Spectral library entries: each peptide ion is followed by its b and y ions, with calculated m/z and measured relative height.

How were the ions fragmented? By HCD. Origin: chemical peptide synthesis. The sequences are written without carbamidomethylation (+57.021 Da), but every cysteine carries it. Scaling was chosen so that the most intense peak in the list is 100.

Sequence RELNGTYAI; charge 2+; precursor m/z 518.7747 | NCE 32
132.102|69 y1; 203.139|46 y2; 286.151|6 b2; 336.177|6 b6^2; 366.202|5 y3
513.278|10 b4; 570.299|15 b5; 671.347|88 b6; 834.410|100 b7; 905.448|61 b8

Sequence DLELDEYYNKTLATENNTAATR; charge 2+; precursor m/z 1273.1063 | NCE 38
175.119|24 y1; 229.118|88 b2; 276.167|9 y2; 347.204|11 y3; 358.161|100 b3
418.241|15 y4; 471.245|17 b4; 519.289|10 y5; 586.272|19 b5; 633.331|8 y6
715.314|13 b6; 747.374|36 y7; 876.417|20 y8; 878.378|4 b7; 977.465|40 y9
1048.502|63 y10; 1161.586|55 y11; 1262.634|69 y12; 1390.729|28 y13; 1504.771|30 y14
1667.835|25 y15; 1830.898|6 y16

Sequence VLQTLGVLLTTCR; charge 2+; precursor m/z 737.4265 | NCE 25
175.119|2 y1; 213.160|9 b2; 335.150|4 y2; 341.218|16 b3; 382.210|1 y6^2
436.197|11 y3; 442.266|14 b4; 460.255|1 y8^2; 516.797|1 y9^2; 537.245|28 y4
555.350|14 b5; 612.372|7 b6; 631.350|13 y11^2; 650.329|28 y5; 687.892|2 y12^2
711.440|9 b7; 763.413|41 y6; 824.524|7 b8; 862.482|14 y7; 919.503|100 y8
937.608|4 b9; 1032.587|18 y9; 1038.656|1 b10; 1133.635|24 y10; 1261.693|7 y11
1374.777|1 y12

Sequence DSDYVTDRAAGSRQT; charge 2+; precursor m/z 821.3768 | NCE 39
120.066|5 y1; 203.066|20 b2; 248.124|5 y2; 318.093|100 b3; 404.225|3 y3
423.731|62 y8^2; 481.157|20 b4; 481.244|6 y9^2; 491.257|3 y4; 531.768|3 y10^2
548.279|20 y5; 580.225|4 b5; 581.302|3 y11^2; 619.316|14 y6; 662.834|50 y12^2
681.273|1 b6; 690.353|22 y7; 697.818|13 b13^2; 720.347|2 y13^2; 761.848|5 b14^2
763.863|20 y14^2; 846.454|1 y8; 952.401|4 b8; 1023.438|2 b9; 1062.529|1 y10
1094.475|2 b10; 1151.496|2 b11; 1238.528|3 b12

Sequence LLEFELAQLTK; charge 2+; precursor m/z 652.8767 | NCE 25
147.113|8 y1; 227.175|74 b2; 248.160|13 y2; 337.216|1 y6^2; 356.218|28 b3
361.245|10 y3; 401.737|1 y7^2; 489.303|16 y4; 503.286|6 b4; 539.793|6 y9^2
560.340|31 y5; 596.335|7 y10^2; 632.329|9 b5; 673.424|28 y6; 745.413|5 b6
802.467|32 y7; 816.450|4 b7; 944.509|4 b8; 949.535|63 y8; 1057.593|3 b9
1078.578|100 y9; 1158.641|2 b10; 1191.662|9 y10

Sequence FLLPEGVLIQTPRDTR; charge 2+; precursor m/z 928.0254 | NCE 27
175.119|6 y1; 261.160|14 b2; 276.167|100 y2; 374.244|2 b3; 391.194|3 y3
628.359|19 y11^2; 644.347|4 y5; 741.407|37 y13^2; 756.429|3 b7; 797.949|8 y14^2
854.491|2 y15^2; 869.513|3 b8; 873.454|4 y7; 982.597|3 b9; 986.538|3 y8
1099.622|2 y9; 1255.712|2 y11; 1481.807|7 y13; 1579.884|71 b14; 1680.932|4 b15

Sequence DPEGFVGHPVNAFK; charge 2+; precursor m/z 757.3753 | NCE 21
147.113|4 y1; 213.087|2 b2; 294.181|4 y2; 342.130|4 b3; 365.218|2 y3
399.151|4 b4; 479.261|3 y4; 484.769|1 y9^2; 546.219|10 b5; 558.303|2 y10^2
575.270|1 b11^2; 578.330|1 y5; 586.814|9 y11^2; 610.788|3 b12^2; 645.288|12 b6
651.336|8 y12^2; 675.382|18 y6; 684.323|2 b13^2; 699.862|100 y13^2; 702.309|5 b7
812.441|5 y7; 839.368|10 b8; 869.463|16 y8; 968.531|7 y9; 1035.489|2 b10
1115.600|2 y10; 1149.532|1 b11; 1172.621|3 y11; 1220.569|3 b12; 1301.664|1 y12
1367.638|3 b13